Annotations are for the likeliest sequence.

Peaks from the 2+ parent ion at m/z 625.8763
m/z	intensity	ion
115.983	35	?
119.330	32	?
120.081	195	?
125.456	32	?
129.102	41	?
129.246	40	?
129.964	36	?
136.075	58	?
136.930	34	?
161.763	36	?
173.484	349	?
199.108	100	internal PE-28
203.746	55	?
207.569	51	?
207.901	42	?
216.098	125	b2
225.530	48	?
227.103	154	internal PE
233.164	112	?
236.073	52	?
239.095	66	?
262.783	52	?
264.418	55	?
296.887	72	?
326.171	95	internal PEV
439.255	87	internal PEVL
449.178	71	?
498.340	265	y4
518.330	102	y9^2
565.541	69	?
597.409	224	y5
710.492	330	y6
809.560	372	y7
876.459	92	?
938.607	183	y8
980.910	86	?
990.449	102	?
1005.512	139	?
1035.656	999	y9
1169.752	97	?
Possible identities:
1. SQPEVLVPIRL, 0.99
PTMs: none | Bond coverage: 6 of 10 | Protein: SWI/SNF-related matrix-associated actin-dependent regulator of chromatin subfamily B member 1 (SMARCB1, Q12824) | Protein positions: 181-191 | Species: Homo sapiens

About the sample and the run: organism=Homo sapiens. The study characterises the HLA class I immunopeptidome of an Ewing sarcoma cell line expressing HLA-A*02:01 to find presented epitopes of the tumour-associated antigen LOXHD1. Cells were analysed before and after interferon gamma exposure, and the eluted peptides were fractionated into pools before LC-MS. Sample conditions: run type: fraction series; strain: SK-N-MC expressing HLA-A*02:01; material: cells; health: Ewing sarcoma; treatment: untreated; extract: HLA class I peptides (bb7.2 immunoprecipitation); fraction: 10. No protease digestion was performed before the peptides were measured. What were the spectra measured on? Orbitrap Fusion.